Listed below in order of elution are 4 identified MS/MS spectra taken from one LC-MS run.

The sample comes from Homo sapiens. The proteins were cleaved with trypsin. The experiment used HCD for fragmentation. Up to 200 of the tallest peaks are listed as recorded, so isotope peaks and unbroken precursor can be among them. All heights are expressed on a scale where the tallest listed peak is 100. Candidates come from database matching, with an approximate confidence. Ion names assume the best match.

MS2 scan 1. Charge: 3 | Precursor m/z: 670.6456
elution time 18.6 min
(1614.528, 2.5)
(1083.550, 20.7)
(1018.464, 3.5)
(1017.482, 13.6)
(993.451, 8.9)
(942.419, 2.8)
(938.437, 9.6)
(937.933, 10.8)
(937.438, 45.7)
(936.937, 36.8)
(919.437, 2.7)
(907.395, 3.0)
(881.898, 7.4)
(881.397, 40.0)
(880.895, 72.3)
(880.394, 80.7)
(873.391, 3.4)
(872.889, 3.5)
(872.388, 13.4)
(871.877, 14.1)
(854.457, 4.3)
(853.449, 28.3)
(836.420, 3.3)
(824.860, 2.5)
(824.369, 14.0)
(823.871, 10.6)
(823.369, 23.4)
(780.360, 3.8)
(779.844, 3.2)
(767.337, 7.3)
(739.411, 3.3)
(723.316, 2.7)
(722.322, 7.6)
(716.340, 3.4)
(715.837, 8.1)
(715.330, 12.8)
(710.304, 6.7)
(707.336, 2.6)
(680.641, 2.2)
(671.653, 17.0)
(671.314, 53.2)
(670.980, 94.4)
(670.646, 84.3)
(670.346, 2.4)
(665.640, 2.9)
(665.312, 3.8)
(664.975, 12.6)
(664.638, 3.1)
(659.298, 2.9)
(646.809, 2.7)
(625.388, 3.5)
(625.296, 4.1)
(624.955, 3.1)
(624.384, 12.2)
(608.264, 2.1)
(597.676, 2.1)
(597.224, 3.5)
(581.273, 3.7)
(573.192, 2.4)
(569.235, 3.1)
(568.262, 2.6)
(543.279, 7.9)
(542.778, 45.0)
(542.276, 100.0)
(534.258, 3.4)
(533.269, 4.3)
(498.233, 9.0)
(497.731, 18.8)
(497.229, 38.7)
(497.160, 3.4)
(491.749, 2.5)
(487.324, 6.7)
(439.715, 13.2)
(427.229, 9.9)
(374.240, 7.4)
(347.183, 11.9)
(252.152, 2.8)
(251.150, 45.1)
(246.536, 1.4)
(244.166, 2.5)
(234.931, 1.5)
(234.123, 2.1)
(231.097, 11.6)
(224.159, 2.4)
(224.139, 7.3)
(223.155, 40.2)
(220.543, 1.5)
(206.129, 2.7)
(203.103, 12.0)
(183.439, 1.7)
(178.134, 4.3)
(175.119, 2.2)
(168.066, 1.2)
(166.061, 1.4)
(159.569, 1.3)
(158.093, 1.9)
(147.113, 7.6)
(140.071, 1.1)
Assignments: 158.093 (y1-NH3), 175.119 (y1), 223.155 (a2), 224.159 (a2 13C), 251.150 (b2), 252.152 (b2 13C), 347.183 (b3-H2O), 439.715 (y7++), 497.229 (y8++), 497.731 (y8++ 13C), 498.233 (y8++ 13C2), 581.273 (b5), 624.955 (y16+++), 646.809 (y11++), 664.638 (precursor-H2O+++), 664.975 (precursor-NH3+++), 665.312 (precursor-NH3+++ 13C), 670.646 (precursor+++), 670.980 (precursor+++ 13C), 671.314 (precursor+++ 13C2), 671.653 (precursor+++ 13C3), 715.330 (y12++), 715.837 (y12++ 13C), 716.340 (y12++ 13C2), 722.322 (y6), 779.844 (y13++), 823.369 (y14++), 823.871 (y14++ 13C), 824.369 (y14++ 13C2), 871.877 (y15-NH3++), 880.394 (y15++), 880.895 (y15++ 13C), 881.397 (y15++ 13C2), 881.898 (y15++ 13C3), 936.937 (y16++), 937.438 (y16++ 13C), 937.933 (y16++ 13C2), 938.437 (y16++ 13C3), 993.451 (y8), 1017.482 (b9)
Best match: HLNSEHALDDRSTAQC(cam)R
Posterior probability: 99%
Lower-ranked matches: none

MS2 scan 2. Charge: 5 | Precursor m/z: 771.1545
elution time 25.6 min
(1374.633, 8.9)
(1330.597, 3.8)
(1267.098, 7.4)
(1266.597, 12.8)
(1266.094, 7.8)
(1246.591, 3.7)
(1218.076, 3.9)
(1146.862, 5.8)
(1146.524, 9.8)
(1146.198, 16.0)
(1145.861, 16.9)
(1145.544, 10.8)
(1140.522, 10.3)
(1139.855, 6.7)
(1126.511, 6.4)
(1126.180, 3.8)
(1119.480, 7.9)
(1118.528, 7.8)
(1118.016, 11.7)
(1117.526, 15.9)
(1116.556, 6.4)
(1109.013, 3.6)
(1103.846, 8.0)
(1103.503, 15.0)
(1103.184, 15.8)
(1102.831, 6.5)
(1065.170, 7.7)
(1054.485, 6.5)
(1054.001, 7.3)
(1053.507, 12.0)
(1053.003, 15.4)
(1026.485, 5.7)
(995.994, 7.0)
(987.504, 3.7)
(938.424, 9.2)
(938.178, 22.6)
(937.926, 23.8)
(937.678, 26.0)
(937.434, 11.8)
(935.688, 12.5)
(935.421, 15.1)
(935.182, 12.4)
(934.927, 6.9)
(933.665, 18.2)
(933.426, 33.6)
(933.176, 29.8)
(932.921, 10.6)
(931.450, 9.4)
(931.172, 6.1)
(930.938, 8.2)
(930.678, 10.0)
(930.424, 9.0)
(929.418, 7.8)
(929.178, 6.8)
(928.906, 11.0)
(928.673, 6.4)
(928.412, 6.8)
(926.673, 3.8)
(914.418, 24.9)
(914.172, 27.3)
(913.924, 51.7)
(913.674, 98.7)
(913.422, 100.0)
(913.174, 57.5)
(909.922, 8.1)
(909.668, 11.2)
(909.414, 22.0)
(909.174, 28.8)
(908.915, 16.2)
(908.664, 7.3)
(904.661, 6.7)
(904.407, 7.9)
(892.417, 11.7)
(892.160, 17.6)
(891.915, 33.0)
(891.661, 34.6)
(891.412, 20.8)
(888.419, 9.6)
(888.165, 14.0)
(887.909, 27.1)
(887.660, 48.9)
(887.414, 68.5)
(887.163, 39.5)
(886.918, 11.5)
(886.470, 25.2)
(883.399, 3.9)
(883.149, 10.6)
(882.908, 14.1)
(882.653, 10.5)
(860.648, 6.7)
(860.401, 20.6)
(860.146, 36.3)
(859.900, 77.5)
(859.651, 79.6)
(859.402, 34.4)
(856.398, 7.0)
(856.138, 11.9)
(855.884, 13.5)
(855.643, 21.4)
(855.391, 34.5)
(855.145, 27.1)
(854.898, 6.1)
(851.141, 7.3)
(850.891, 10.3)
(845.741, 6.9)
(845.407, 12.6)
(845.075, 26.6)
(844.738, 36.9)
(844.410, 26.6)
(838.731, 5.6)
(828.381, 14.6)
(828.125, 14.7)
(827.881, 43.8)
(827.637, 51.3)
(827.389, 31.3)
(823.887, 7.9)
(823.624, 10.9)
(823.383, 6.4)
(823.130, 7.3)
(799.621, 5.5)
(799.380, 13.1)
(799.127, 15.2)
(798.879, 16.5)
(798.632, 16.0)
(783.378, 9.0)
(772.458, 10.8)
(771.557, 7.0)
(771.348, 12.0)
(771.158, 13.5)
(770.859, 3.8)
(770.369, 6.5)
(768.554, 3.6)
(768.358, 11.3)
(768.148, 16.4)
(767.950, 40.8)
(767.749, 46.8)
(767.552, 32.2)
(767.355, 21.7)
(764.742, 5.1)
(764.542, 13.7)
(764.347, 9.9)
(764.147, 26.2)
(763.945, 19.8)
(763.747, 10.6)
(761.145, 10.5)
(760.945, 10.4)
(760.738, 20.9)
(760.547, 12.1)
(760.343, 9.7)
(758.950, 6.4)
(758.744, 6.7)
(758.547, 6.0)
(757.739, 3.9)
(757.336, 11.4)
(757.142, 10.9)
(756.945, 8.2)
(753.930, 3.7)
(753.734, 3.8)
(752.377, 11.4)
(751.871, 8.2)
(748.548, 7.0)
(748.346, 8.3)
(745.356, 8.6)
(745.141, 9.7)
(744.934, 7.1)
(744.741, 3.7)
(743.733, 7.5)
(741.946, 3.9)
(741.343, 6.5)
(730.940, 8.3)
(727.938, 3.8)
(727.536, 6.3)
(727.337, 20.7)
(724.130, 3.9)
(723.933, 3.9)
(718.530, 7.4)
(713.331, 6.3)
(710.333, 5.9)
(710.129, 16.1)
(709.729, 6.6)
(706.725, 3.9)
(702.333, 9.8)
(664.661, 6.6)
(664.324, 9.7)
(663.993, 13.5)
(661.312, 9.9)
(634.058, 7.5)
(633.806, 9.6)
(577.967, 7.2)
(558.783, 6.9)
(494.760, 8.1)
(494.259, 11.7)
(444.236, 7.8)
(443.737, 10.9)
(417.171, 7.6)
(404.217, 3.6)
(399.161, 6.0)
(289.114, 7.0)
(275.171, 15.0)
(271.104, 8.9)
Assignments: 271.104 (b3-H2O), 275.171 (y2), 289.114 (b3), 399.161 (b4-H2O), 404.217 (y3), 417.171 (b4), 443.737 (y7++), 444.236 (y7++ 13C), 494.259 (y8++), 494.760 (y8++ 13C), 558.783 (y9++), 577.967 (y14+++), 661.312 (y5), 663.993 (y16+++), 664.324 (y16+++ 13C), 664.661 (y16+++ 13C2), 702.333 (y17+++), 713.331 (y30^5), 745.356 (y18+++), 751.871 (y12++), 752.377 (y12++ 13C), 767.355 (precursor-H2O^5), 767.552 (precursor-NH3^5), 767.749 (precursor-NH3^5 13C), 767.950 (precursor-NH3^5 13C2), 768.148 (precursor-NH3^5 13C3), 844.410 (y21+++), 844.738 (y21+++ 13C), 845.075 (y21+++ 13C2), 845.407 (y21+++ 13C3), 886.470 (y7), 987.504 (y8), 1026.485 (y26+++), 1053.003 (y17++), 1053.507 (y17++ 13C), 1054.001 (y17++ 13C2), 1102.831 (y28+++), 1109.013 (y18-NH3++), 1116.556 (y9), 1117.526 (y18++), 1145.544 (y29+++), 1266.094 (y21++), 1266.597 (y21++ 13C), 1267.098 (y21++ 13C2), 1374.633 (y11)
Best match: NSSQQDNSSRESPSLEDEETKKEEETPKQEEQK with an M+1 precursor
Posterior probability: 85%
Lower-ranked matches: something else (15%)

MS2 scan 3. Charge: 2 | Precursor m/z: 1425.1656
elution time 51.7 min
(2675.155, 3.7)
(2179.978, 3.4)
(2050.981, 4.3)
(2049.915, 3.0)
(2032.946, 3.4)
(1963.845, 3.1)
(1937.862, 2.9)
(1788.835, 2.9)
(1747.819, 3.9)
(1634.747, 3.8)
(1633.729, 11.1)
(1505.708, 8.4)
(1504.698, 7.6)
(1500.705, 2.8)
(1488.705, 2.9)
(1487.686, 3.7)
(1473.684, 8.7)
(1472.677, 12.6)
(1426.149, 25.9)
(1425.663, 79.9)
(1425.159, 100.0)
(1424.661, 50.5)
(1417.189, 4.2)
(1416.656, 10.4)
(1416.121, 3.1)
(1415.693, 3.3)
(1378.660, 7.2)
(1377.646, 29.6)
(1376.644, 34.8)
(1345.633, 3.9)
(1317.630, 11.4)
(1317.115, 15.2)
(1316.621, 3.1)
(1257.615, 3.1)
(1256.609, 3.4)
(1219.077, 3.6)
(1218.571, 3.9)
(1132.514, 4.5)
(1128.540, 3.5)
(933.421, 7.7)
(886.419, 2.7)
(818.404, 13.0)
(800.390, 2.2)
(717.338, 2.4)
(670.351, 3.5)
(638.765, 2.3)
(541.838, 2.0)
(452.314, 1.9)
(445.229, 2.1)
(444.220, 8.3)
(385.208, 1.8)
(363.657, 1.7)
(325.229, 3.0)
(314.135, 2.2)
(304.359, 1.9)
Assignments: 314.135 (b3), 444.220 (y4), 670.351 (b6), 717.338 (y7), 800.390 (y8-H2O), 818.404 (y8), 886.419 (b8), 933.421 (y9), 1132.514 (y11), 1218.571 (y22++), 1219.077 (y22++ 13C), 1316.621 (y24++), 1317.115 (y24++ 13C), 1376.644 (y13), 1377.646 (y13 13C), 1378.660 (y13 13C2), 1416.121 (precursor-NH3++), 1424.661 (precursor++), 1425.159 (precursor++ 13C), 1425.663 (precursor++ 13C2), 1472.677 (b13), 1473.684 (b13 13C), 1487.686 (y14-NH3), 1504.698 (y14), 1505.708 (y14 13C), 1633.729 (y15), 2032.946 (y19-NH3), 2049.915 (y19)
Best match: SEPVKEESSELEQPFAQDTSSVGPDR with an M+1 precursor
Posterior probability: 90%
Lower-ranked matches: none

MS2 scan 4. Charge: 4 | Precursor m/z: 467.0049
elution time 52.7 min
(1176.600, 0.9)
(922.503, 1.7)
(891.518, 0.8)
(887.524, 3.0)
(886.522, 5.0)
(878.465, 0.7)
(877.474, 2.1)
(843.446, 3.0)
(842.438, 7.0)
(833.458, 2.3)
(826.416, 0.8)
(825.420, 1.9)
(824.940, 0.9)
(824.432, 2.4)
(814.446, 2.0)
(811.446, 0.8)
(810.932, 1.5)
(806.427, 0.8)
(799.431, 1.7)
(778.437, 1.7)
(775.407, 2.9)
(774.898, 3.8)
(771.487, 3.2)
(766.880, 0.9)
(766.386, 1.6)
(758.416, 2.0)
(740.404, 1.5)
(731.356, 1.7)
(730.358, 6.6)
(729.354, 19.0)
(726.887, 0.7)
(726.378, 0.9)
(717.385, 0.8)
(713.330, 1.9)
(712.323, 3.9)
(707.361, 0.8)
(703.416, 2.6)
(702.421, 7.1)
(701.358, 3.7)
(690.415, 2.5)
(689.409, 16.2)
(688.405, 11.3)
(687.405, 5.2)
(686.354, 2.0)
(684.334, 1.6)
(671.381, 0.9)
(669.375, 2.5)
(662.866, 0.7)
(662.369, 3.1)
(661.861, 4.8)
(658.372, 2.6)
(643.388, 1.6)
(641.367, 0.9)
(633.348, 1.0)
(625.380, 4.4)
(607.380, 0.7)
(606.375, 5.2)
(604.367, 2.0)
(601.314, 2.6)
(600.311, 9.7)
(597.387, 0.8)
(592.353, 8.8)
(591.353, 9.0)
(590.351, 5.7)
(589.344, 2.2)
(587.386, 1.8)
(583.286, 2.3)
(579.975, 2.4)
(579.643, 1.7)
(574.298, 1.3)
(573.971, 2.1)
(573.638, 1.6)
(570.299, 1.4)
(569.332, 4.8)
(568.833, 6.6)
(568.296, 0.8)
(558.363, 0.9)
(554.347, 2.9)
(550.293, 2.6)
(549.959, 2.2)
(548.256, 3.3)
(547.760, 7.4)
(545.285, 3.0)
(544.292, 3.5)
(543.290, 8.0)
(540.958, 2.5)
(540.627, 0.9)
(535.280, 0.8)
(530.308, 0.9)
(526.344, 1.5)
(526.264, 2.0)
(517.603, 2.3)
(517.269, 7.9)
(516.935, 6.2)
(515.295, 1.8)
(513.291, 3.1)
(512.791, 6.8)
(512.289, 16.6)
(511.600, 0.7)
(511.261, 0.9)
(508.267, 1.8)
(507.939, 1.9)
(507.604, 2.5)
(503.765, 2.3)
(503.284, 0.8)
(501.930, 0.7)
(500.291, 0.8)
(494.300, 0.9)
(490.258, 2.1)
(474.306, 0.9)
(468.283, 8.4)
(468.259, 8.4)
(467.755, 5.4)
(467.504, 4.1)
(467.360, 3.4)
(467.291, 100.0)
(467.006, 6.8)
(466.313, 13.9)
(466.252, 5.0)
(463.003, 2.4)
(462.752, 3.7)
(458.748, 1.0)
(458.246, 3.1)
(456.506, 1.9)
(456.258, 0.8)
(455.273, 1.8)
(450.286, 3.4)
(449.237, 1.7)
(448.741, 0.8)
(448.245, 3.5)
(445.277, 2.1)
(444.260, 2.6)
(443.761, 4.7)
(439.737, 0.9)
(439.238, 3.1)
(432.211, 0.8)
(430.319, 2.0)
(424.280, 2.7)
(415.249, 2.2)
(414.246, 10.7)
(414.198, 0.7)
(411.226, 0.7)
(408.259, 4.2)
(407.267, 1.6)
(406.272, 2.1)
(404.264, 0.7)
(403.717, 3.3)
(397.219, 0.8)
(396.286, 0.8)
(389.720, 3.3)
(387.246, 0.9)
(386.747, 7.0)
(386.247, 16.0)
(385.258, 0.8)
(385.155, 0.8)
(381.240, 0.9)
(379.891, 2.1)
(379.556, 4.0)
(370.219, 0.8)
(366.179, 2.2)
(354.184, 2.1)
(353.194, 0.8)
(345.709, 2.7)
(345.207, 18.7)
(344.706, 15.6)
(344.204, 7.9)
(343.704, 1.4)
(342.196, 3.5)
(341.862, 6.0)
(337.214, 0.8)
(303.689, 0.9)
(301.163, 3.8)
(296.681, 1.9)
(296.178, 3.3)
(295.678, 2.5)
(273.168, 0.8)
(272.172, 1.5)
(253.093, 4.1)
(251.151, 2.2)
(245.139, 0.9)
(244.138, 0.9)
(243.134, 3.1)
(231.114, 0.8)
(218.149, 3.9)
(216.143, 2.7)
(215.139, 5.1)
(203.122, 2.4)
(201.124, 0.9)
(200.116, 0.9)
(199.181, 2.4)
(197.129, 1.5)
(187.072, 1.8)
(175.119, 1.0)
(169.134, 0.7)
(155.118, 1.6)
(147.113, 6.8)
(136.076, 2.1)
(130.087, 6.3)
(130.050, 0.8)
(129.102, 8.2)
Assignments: 129.102 (y1-H2O), 130.087 (y1-NH3), 147.113 (y1), 187.072 (int EG), 197.129 (int TL-H2O), 200.116 (b1), 201.124 (y2-NH3), 215.139 (int TL), 218.149 (y2), 243.134 (int LE), 244.138 (int LE 13C), 251.151 (int LH), 253.093 (int HD), 273.168 (a2), 296.178 (y8+++), 301.163 (b2), 341.862 (y9+++), 342.196 (y9+++ 13C), 366.179 (int LHD), 379.556 (y10+++), 379.891 (y10+++ 13C), 386.247 (y7++), 386.747 (y7++ 13C), 387.246 (y7++ 13C2), 397.219 (b3-NH3), 414.246 (b3), 415.249 (b3 13C), 443.761 (y8++), 444.260 (y8++ 13C), 445.277 (y4), 455.273 (int LRGQ), 462.752 (precursor-NH3++++), 463.003 (precursor-NH3++++ 13C), 467.006 (precursor++++), 490.258 (b8++), 503.284 (y9-H2O++), 512.289 (y9++), 512.791 (y9++ 13C), 513.291 (y9++ 13C2), 515.295 (a4), 516.935 (b13+++), 517.269 (b13+++ 13C), 517.603 (b13+++ 13C2), 526.264 (b4-NH3), 543.290 (b4), 544.292 (b4 13C), 547.760 (b9++), 549.959 (b14+++), 550.293 (b14+++ 13C), 568.833 (y10++), 569.332 (y10++ 13C), 573.638 (b15+++), 573.971 (b15+++ 13C), 583.286 (b5-NH3), 600.311 (b5), 601.314 (b5 13C), 633.348 (y11++), 641.367 (y6-NH3), 661.861 (y12++), 662.369 (y12++ 13C), 662.866 (y12++ 13C2), 701.358 (a6), 712.323 (b6-NH3), 713.330 (b6-NH3 13C), 717.385 (y13-H2O++), 726.378 (y13++), 729.354 (b6), 730.358 (b6 13C), 731.356 (b6 13C2), 766.386 (b13-NH3++), 771.487 (y7), 774.898 (b13++), 814.446 (a7), 824.432 (b14++), 824.940 (b14++ 13C), 825.420 (b7-NH3), 833.458 (y15++), 842.438 (b7), 843.446 (b7 13C), 886.522 (y8), 887.524 (y8 13C)
Best match: (carb)-RTLEGELHDLRGQVAK
Posterior probability: 99%
Lower-ranked matches: none